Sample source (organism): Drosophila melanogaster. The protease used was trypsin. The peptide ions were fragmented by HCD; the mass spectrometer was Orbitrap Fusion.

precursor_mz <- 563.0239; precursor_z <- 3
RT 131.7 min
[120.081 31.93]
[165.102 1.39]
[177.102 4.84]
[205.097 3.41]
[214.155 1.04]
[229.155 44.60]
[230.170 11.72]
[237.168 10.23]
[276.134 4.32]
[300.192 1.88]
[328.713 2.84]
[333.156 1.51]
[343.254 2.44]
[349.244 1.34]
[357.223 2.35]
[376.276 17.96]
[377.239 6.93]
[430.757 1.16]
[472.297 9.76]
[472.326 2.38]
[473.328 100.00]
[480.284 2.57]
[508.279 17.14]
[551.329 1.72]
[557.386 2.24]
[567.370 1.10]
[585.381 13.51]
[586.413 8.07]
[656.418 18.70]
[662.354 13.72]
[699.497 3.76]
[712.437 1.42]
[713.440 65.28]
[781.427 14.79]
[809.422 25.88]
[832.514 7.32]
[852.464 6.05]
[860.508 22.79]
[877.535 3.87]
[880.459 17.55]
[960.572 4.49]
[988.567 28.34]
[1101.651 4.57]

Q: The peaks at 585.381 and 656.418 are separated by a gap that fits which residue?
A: The observed gap, 71.037, agrees with the residue mass of alanine (A), 71.037.

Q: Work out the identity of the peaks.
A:
mz,ion
376.276,y1
473.328,y2
237.168,y2²⁺
586.413,y3
699.497,y4
343.254,b1
472.297,b2
585.381,b3
656.418,b4
713.440,b5
860.508,b6
988.567,b7
1101.651,b8
567.370,b3-H2O
557.386,a3
832.514,a6
960.572,a7
177.102,int(GF-CO)
205.097,int(GF)
276.134,int(FQ)
333.156,int(GFQ)
120.081,F immonium
230.170,whole tag

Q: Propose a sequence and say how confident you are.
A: {"[TMT6plex]-LEIAGFQLLPK[TMT6plex]": "99%"}

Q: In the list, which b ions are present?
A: b1, b2, b3, b4, b5, b6, b7 and b8.